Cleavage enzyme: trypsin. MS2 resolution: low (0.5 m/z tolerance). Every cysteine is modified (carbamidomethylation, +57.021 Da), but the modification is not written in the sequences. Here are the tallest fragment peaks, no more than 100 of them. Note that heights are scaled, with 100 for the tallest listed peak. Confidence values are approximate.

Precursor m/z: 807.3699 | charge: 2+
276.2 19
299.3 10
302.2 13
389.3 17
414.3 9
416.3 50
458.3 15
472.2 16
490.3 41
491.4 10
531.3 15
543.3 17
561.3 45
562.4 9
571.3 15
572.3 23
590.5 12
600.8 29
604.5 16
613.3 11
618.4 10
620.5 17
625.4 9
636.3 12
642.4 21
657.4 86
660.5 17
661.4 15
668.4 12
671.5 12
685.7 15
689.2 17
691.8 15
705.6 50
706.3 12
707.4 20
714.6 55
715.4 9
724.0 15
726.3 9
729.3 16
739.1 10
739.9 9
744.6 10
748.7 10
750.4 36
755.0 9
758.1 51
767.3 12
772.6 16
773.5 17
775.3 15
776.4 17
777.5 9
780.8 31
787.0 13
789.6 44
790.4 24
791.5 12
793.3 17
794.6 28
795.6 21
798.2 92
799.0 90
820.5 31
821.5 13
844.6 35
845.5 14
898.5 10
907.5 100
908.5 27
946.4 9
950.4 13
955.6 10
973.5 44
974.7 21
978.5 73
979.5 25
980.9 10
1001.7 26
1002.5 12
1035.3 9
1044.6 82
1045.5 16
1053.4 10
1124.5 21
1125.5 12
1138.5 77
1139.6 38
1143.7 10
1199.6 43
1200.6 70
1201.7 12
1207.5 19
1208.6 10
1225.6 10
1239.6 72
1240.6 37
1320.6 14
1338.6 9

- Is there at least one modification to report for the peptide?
  No, none to report.

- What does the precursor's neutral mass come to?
  Neutral mass: 1612.725 Da; formula: (m/z − 1.00728) × 2.

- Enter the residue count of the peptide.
  Number of residues: 15.

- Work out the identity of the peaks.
  y2: 276.2
y3: 389.3
y4: 490.3
y5: 561.3
y6: 660.5
y7: 820.5
y8: 907.5
y9: 978.5
y10: 1138.5
y11: 1239.6
y11²⁺: 620.5
y13²⁺: 714.6
y14²⁺: 758.1
b6: 636.3
b7: 707.4
b10: 1053.4
b11: 1124.5
b12: 1225.6
b13: 1338.6
y5-H2O: 543.3
y6-H2O: 642.4
b5-H2O: 458.3
b7-H2O: 689.2
b10-H2O: 1035.3
b12-H2O: 1207.5
b13-H2O: 1320.6
precursor-H2O²⁺: 798.2
y4 13C: 491.4
y5 13C: 562.4
y7 13C: 821.5
y8 13C: 908.5
y9 13C: 979.5
b11 13C: 1125.5
y10 13C: 1139.6
b12-H2O 13C: 1208.6
y11 13C: 1240.6

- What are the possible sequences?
  1) VSGMTCASCVATIEK (confidence 0.99)